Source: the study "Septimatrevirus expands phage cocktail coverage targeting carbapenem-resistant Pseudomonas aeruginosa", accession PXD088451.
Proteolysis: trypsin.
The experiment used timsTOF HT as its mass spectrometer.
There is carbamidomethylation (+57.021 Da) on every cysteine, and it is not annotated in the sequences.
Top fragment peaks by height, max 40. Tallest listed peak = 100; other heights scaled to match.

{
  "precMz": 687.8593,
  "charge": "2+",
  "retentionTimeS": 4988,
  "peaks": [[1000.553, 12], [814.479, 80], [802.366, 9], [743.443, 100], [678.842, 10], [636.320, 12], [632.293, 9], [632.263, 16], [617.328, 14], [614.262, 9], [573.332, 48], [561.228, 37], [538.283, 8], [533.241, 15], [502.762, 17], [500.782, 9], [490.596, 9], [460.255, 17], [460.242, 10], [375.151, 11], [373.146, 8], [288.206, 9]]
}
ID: STADWAGIIGDIR
Probability: 99%
Modified residues: none
Molecular formula: C60H95N17O20
Calculated mass: 1373.6939 Da
Error: +7.4 ppm
Intensity explained: 78%
Protein: Capsid and scaffold protein (A0A6M4B771)
Measured neutral mass: 1373.704 Da
Specificity: one end was not made by the enzyme
Order not fixed by the main ion series: S1-D4, G7-I8, G10-D11, I12-R13
Peak annotations: y7+ = 743.443 | y8+ = 814.479 | y5+ = 573.332 | b5+ = 561.228 | y4+ = 460.255 | b6+ = 632.263 | y9+ = 1000.553 | b4+ = 375.151 | p-H2O++ = 678.842 | y9++ = 500.782 | y2+ = 288.206 | b8+ = 802.366 | b6-H2O+ = 614.262